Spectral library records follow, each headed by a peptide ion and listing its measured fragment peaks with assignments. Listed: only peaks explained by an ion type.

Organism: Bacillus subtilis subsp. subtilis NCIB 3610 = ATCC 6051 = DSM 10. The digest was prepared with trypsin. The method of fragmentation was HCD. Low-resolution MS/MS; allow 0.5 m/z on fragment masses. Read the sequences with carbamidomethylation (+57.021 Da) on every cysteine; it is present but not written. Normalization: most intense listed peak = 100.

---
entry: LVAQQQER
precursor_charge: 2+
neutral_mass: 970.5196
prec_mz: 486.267
productMz: [213.14, 284.00, 304.24, 432.04, 543.18, 560.12, 688.20, 689.23, 759.33, 760.39, 858.29]
rel_int: [28, 7, 5, 9, 8, 22, 16, 5, 100, 24, 8]
ion: ["b2", "b3", "y2", "y3", "y4-NH3", "y4", "y5", "y5 M+1", "y6", "y6 M+1", "y7"]
Estimated probability: 99%

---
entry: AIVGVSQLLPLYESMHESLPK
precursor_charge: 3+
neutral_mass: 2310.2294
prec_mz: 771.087
productMz: [226.15, 244.09, 256.20, 284.17, 341.15, 357.09, 440.19, 444.23, 573.26, 611.12, 710.30, 716.02, 829.14, 928.39, 1014.62, 1057.49]
rel_int: [35, 100, 38, 50, 84, 29, 32, 29, 26, 25, 30, 100, 29, 28, 30, 30]
ion: ["y2-H2O", "y2", "a3", "b3", "b4", "y3", "b5", "y4", "y5", "y10++", "y6", "y12++", "y14++", "y8", "y18++", "y9"]
Estimated probability: 99%

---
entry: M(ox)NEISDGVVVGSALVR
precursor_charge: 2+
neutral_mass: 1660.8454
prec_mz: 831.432
productMz: [244.09, 245.07, 262.07, 391.10, 392.02, 441.13, 458.11, 476.07, 504.09, 545.41, 585.21, 602.31, 603.20, 701.31, 702.35, 800.43, 801.40, 899.47, 956.46, 957.56, 1071.53, 1072.67, 1158.60, 1159.72]
rel_int: [15, 18, 90, 97, 8, 12, 12, 9, 11, 8, 10, 51, 20, 36, 14, 45, 14, 13, 60, 16, 21, 12, 100, 35]
ion: ["b2-H2O", "b2-NH3", "b2", "b3", "b3 M+1", "y4-NH3 or y9-H2O++", "y4", "a4", "b4", "y5", "y6-NH3", "y6", "y6 M+1", "y7", "y7 M+1", "y8", "y8 M+1", "y9", "y10", "y10 M+1", "y11", "y11 M+1", "y12", "y12 M+1"]
Estimated probability: 99%

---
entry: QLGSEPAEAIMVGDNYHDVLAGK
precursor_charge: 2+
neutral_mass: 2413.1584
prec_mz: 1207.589
productMz: [204.11, 214.21, 225.06, 242.17, 275.15, 282.22, 368.10, 369.17, 386.20, 388.23, 389.29, 470.17, 487.21, 497.12, 515.11, 595.17, 602.29, 739.40, 979.49, 1016.49, 1017.39, 1131.58, 1188.61, 1189.61, 1199.49]
rel_int: [17, 30, 17, 24, 29, 12, 14, 86, 9, 30, 8, 8, 21, 40, 23, 9, 16, 21, 11, 14, 11, 10, 60, 45, 100]
ion: ["y2", "a2", "b2-NH3", "b2", "y3", "b3-NH3", "b4-H2O", "b4-NH3", "b4", "y4", "y4 M+1", "y5-NH3", "y5 or a5", "b5-H2O", "b5", "b6-NH3", "y6", "y7", "b10-NH3", "y9", "y9 M+1", "y10", "y11", "y11 M+1", "precursor-NH3++"]
Estimated probability: 99%

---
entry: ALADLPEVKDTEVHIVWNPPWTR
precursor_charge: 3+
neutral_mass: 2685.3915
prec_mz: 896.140
productMz: [256.13, 343.22, 371.17, 372.10, 456.24, 484.32, 559.14, 639.29, 653.55, 656.34, 657.33, 770.19, 771.31, 816.75, 939.76, 956.50, 957.44, 1055.48, 1168.56]
rel_int: [20, 17, 82, 26, 34, 23, 13, 25, 15, 100, 41, 39, 22, 25, 16, 61, 40, 75, 24]
ion: ["b3", "a4", "b4", "b4 M+1", "a5", "b5", "y4", "y5-NH3", "y10++", "y5", "y5 M+1", "y6", "y6 M+1", "b15++", "y15++", "y7", "y7 M+1", "y8", "y9"]
Estimated probability: 99%